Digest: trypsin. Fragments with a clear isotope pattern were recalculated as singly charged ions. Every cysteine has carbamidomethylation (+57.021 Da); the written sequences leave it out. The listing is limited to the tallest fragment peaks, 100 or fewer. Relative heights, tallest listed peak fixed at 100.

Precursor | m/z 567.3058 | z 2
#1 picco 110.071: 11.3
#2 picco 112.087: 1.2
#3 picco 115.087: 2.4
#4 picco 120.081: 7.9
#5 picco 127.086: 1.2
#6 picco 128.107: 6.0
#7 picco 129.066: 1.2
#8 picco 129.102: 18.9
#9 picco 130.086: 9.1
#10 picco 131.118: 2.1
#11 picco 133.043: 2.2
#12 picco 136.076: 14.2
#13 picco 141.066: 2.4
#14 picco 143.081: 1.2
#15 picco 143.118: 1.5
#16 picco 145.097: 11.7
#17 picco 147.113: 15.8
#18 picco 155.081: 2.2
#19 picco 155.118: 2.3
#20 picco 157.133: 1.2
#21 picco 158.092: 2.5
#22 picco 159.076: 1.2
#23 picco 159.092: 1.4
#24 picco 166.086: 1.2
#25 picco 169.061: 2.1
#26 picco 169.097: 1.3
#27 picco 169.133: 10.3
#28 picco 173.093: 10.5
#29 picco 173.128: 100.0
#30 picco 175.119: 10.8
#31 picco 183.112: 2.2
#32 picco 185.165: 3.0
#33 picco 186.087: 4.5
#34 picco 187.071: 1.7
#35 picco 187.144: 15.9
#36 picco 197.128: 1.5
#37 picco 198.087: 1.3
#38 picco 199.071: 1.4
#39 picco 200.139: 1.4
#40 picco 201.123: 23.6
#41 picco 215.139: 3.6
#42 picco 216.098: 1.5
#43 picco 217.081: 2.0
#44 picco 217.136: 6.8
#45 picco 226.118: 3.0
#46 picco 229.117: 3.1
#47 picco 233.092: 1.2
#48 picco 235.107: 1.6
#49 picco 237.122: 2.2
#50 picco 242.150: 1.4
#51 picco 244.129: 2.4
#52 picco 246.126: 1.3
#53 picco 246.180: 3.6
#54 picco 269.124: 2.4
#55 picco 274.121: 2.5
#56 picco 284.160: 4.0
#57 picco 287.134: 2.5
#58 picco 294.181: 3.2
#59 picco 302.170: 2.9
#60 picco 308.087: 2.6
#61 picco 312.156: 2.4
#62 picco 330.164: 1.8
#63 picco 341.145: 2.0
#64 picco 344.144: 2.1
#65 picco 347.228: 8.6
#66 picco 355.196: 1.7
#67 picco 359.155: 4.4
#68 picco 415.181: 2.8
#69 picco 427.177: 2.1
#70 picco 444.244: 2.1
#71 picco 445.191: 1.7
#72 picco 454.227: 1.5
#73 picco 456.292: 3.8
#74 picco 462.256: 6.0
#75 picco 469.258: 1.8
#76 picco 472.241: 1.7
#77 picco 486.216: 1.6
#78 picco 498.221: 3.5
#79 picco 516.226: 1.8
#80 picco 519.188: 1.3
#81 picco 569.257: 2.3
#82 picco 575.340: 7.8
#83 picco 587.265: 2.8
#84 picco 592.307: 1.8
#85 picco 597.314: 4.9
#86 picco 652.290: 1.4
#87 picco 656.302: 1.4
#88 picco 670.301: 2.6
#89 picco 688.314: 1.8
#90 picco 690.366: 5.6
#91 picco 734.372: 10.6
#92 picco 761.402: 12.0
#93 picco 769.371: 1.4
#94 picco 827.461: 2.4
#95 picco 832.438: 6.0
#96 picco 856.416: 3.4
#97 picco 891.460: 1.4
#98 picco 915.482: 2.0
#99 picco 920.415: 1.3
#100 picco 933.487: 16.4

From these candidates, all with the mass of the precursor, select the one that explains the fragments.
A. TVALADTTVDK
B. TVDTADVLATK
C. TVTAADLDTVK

C, namely TVTAADLDTVK. The b and y ion matches total 4 for A, 3 for B and 12 for C.

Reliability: 99%
Assigned peaks: 115.087 is int(AA-CO); 129.102 is y1-H2O; 130.086 is y1-NH3; 143.081 is int(AA); 145.097 is int(TA-CO); 147.113 is y1; 155.081 is int(TA-H2O); 159.076 is int(AD-CO); 173.093 is int(TA); 173.128 is a2; 183.112 is b2-H2O; 187.071 is int(AD); 199.071 is int(DT-H2O); 201.123 is b2; 217.081 is int(DT); 226.118 is int(TAA-H2O); 229.117 is int(DL); 244.129 is int(TAA); 246.180 is y2; 284.160 is b3-H2O; 302.170 is b3; 312.156 is int(LDT-H2O); 330.164 is int(LDT); 344.144 is int(DLD); 347.228 is y3; 355.196 is b4-H2O; 359.155 is int(TAAD); 415.181 is int(ADLD); 444.244 is b5; 445.191 is int(DLDT); 462.256 is y4; 575.340 is y5; 690.366 is y6; 761.402 is y7; 769.371 is b8-H2O; 832.438 is y8; 915.482 is y9-H2O; 933.487 is y9